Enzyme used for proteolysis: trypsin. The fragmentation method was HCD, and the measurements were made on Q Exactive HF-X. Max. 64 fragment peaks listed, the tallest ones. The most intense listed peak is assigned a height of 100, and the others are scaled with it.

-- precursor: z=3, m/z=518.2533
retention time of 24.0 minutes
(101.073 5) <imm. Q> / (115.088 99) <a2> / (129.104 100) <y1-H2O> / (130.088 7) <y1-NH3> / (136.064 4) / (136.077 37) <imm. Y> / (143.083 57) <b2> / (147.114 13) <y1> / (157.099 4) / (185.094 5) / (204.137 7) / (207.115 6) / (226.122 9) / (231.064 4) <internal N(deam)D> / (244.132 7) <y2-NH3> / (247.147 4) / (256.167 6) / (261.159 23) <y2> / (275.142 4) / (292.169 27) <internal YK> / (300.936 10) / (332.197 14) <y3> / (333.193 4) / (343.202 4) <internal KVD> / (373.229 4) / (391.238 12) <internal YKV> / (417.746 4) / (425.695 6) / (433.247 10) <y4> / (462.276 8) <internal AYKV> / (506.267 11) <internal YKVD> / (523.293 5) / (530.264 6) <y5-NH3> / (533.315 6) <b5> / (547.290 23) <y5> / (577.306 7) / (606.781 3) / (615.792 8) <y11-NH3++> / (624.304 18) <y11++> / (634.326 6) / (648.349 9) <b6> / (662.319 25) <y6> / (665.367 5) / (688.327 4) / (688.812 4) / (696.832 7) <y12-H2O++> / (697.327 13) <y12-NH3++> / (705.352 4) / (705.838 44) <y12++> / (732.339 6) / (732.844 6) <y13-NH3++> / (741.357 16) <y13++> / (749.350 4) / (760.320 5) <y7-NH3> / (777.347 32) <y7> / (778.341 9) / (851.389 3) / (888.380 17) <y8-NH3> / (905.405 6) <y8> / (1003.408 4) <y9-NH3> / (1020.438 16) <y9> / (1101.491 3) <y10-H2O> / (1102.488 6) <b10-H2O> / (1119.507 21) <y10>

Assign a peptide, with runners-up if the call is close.
AAYKVDQN(deam)DNTANK, 0.99

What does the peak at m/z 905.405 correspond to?
It is y8 at m/z 905.405: the last 8 residues (QNDNTANK), charge 1+.